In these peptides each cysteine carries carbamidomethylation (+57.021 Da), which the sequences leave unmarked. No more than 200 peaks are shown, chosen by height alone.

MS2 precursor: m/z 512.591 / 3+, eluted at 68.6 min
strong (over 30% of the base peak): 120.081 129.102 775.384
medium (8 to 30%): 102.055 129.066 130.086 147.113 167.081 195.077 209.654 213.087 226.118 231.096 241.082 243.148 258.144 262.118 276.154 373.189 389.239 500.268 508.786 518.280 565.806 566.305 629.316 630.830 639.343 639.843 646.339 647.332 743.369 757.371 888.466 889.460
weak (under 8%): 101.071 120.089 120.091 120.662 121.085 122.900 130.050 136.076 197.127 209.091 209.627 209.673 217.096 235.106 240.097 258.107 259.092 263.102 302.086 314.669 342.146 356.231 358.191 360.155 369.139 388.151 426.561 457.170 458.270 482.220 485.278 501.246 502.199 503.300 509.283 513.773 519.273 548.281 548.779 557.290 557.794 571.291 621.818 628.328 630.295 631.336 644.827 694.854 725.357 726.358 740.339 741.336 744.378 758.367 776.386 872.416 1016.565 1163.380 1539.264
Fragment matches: 101.071 = immonium Q, 102.055 = a1, 120.081 = immonium F, 129.102 = y1-H2O, 130.086 = y1-NH3, 147.113 = y1, 231.096 = a2, 240.097 = int. EQ-H2O, 241.082 = b2-H2O, 258.107 = int. EQ, 258.144 = y2-H2O, 259.092 = b2, 262.118 = int. FN, 276.154 = y2, 314.669 = y5-H2O 2+, 356.231 = int. NKI, 388.151 = b3-H2O, 389.239 = y3, 426.561 = y10 3+, 500.268 = y4-H2O, 502.199 = b4-H2O, 503.300 = int. FNKI, 508.786 = y8 2+, 509.283 = y8 2+ iso1, 518.280 = y4, 557.290 = y9-NH3 2+, 557.794 = y9-NH3 2+ iso1, 565.806 = y9 2+, 566.305 = y9 2+ iso1, 628.328 = y5-H2O, 629.316 = y5-NH3, 630.295 = b5-H2O, 630.830 = y10-NH3 2+, 631.336 = y10-NH3 2+ iso1, 639.343 = y10 2+, 639.843 = y10 2+ iso1, 646.339 = y5, 694.854 = y11-H2O 2+, 743.369 = b6-H2O, 744.378 = b6-H2O iso1, 757.371 = y6-H2O, 775.384 = y6, 776.386 = y6 iso1, 872.416 = b7-H2O, 888.466 = y7, 1016.565 = y8
Shortlist:
  EEFNKIEQELEK (confidence 99%)
Formula: C67H106N16O25; Share of listed intensity explained: 71%; Cleavages seen: 10 of 11; Neutral mass: 1534.751 Da; Order taken from the database: none

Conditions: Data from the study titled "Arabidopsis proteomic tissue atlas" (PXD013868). Derived from Arabidopsis thaliana. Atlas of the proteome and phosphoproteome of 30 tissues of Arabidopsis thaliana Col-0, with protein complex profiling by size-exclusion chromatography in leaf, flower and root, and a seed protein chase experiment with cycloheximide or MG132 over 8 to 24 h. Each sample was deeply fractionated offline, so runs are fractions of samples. Conditions of this sample: strain: Columbia-0; genotype: wild type. The digestion used trypsin. The measurements used Q Exactive HF as the mass spectrometer and HCD for fragmentation.